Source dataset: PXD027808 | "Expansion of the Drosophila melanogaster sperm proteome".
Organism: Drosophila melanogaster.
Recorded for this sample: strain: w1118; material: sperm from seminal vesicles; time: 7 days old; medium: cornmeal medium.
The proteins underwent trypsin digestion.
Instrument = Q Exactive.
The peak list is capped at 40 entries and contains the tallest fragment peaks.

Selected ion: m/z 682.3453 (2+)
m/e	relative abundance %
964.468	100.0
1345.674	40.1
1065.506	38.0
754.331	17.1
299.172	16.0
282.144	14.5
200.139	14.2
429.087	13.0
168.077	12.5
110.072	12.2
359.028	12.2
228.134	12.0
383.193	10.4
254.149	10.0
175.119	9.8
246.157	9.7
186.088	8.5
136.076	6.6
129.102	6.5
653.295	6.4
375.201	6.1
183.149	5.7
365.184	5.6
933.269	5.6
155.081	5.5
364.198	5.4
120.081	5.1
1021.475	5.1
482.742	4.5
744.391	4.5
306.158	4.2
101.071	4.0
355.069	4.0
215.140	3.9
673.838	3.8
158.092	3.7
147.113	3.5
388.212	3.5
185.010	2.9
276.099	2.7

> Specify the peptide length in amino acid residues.
Its length is 12 residues.

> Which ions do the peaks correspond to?
a1 101.071, imm Y 136.076, a2 158.092, b2-H2O 168.077, y1 175.119, b2 186.088, int(IT) 215.140, y2 246.157, b3-NH3 282.144, b3 299.172, y3 375.201, b4-NH3 383.193, y8++ 482.742, y5 653.295, parent-NH3++ 673.838, y6 754.331, y8 964.468, y9 1065.506

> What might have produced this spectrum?
QGITPLTYDEAR (firm, 99%)